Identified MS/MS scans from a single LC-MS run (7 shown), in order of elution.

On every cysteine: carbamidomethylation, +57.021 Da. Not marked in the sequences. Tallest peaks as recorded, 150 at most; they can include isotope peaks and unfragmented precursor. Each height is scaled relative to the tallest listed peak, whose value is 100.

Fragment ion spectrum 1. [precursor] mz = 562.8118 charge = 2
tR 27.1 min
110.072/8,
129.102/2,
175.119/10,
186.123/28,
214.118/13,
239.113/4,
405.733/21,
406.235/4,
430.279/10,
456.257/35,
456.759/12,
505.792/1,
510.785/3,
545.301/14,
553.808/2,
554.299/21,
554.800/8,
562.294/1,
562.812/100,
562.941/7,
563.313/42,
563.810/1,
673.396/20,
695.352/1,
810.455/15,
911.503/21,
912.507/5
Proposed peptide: NVTHKDAAIR
Conf.: very high, 99%
Close rivals: nothing close
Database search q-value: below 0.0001
Measured neutral mass: 1123.609 Da
Fragment annotation: 175.119 (y1), 430.279 (y4), 545.301 (y5), 673.396 (y6), 810.455 (y7), 405.733 (y7(2+)), 911.503 (y8), 456.257 (y8(2+)), 505.792 (y9(2+)), 214.118 (b2), 695.352 (b6), 186.123 (a2), 553.808 (precursor-H2O(2+)), 554.299 (precursor-NH3(2+)), 562.812 (precursor(2+)), 239.113 (internal-TH), 110.072 (imm H), 406.235 (y7(2+) iso1), 456.759 (y8(2+) iso1), 554.800 (precursor-NH3(2+) iso1), 563.313 (precursor(2+) iso1), 563.810 (precursor(2+) iso2), 912.507 (y8 iso1)

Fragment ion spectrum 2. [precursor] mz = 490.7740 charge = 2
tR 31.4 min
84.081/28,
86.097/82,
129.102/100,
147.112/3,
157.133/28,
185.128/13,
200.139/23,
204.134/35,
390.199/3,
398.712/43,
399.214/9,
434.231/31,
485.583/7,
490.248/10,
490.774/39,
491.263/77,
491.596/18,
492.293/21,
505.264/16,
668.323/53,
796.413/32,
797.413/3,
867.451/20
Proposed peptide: IAKYTAEGK
Conf.: very high, 99%
Close rivals: nothing close
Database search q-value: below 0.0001
Measured neutral mass: 979.533 Da
Fragment annotation: 147.112 (y1), 204.134 (y2), 505.264 (y5), 668.323 (y6), 796.413 (y7), 398.712 (y7(2+)), 867.451 (y8), 434.231 (y8(2+)), 185.128 (b2), 129.102 (y1-H2O), 390.199 (y7-NH3(2+)), 157.133 (a2), 490.774 (precursor(2+)), 200.139 (internal-AK), 84.081 (imm K-NH3), 86.097 (imm L/I), 399.214 (y7(2+) iso1), 797.413 (y7 iso1)

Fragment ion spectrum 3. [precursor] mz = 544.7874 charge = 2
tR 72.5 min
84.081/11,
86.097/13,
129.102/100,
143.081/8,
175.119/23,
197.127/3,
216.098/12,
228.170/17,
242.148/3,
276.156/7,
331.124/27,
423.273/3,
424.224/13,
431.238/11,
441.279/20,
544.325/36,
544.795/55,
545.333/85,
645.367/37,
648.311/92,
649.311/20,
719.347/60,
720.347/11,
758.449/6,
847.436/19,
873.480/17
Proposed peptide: TNDLTLAQGR
Conf.: very high, 99%
Close rivals: nothing close
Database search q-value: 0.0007
Measured neutral mass: 1087.560 Da
Fragment annotation: 175.119 (y1), 431.238 (y4), 645.367 (y6), 758.449 (y7), 873.480 (y8), 216.098 (b2), 331.124 (b3), 86.097 (imm L/I)

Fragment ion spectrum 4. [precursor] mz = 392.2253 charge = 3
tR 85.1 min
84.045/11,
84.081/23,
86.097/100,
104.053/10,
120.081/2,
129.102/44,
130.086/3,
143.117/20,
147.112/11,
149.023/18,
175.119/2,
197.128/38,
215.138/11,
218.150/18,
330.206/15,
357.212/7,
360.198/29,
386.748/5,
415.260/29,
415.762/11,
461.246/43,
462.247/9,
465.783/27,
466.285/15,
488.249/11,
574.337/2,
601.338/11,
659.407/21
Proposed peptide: MDKLIITGGAR
Conf.: very high, 99%
Close rivals: nothing close
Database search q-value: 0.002
Measured neutral mass: 1173.654 Da
Fragment annotation: 175.119 (y1), 360.198 (y4), 461.246 (y5), 574.337 (y6), 488.249 (b4), 601.338 (b5), 197.128 (internal-IT-H2O), 215.138 (internal-IT), 357.212 (internal-DKL), 84.081 (imm K-NH3), 86.097 (imm L/I), 104.053 (imm M), 462.247 (y5 iso1)

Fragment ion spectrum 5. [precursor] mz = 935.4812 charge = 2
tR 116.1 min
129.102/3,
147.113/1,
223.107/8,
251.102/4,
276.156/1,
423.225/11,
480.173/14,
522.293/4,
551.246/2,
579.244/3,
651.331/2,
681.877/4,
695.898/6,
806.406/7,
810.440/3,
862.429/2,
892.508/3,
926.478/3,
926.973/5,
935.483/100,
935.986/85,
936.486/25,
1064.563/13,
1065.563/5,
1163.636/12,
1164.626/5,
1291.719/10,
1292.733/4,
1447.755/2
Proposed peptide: SYNDVKVGDKIEVFEK
Conf.: very high, 99%
Close rivals: nothing close
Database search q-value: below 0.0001
Measured neutral mass: 1868.948 Da
Fragment annotation: 147.113 (y1), 276.156 (y2), 423.225 (y3), 522.293 (y4), 651.331 (y5), 892.508 (y7), 1064.563 (y9), 1163.636 (y10), 1291.719 (y11), 695.898 (y12(2+)), 810.440 (y14(2+)), 251.102 (b2), 480.173 (b4), 579.244 (b5), 806.406 (b7), 1447.755 (b13), 862.429 (b15(2+)), 129.102 (y1-H2O), 223.107 (a2), 551.246 (a5), 926.478 (precursor-H2O(2+)), 926.973 (precursor-NH3(2+)), 935.483 (precursor(2+)), 935.986 (precursor(2+) iso1), 936.486 (precursor(2+) iso2), 1065.563 (y9 iso1), 1292.733 (y11 iso1)

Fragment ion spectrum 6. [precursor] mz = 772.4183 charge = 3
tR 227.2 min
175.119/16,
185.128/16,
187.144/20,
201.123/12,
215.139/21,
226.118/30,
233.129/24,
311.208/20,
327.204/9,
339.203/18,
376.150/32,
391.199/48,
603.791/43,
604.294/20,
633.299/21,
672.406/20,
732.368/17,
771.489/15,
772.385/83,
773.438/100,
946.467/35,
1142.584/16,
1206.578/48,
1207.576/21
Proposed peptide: ALLFQVVPAGLPYDVVNQPM[Oxidation]K
Conf.: high, 90%
Close rivals: nothing close
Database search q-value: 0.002
Measured neutral mass: 2314.233 Da
Fragment annotation: 391.199 (y3), 633.299 (y5), 732.368 (y6), 946.467 (y8), 1206.578 (y10), 603.791 (y10(2+)), 185.128 (b2), 672.406 (b6), 327.204 (y3-CH4SO), 1142.584 (y10-CH4SO), 226.118 (internal-QP), 339.203 (internal-PAGL), 376.150 (internal-PYD), 604.294 (y10(2+) iso1), 1207.576 (y10 iso1)

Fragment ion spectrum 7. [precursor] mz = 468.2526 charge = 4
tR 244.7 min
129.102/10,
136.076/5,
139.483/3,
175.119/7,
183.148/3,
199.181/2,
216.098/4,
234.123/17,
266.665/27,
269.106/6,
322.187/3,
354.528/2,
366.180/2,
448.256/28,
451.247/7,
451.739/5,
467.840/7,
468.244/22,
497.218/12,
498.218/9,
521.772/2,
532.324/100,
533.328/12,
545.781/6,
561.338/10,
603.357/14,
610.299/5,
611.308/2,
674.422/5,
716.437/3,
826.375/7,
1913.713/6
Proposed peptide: MHLDLSELSQLAPIFR
Conf.: very high, 99%
Close rivals: nothing close
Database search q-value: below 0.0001
Measured neutral mass: 1868.981 Da
Fragment annotation: 175.119 (y1), 322.187 (y2), 532.324 (y4), 266.665 (y4(2+)), 603.357 (y5), 716.437 (y6), 269.106 (b2), 497.218 (b4), 610.299 (b5), 826.375 (b7), 216.098 (internal-SQ), 533.328 (y4 iso1)

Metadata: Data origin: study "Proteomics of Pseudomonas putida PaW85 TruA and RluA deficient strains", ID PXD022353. The material is from Pseudomonas putida KT2440. Sample details: strain: PaW85 (KT2440 isogenic); material: whole cells; genotype: truA deletion; medium: M9 glucose + casamino acids; time: mid-log phase. Digestion of the proteins employed trypsin. Measured on LTQ Orbitrap XL.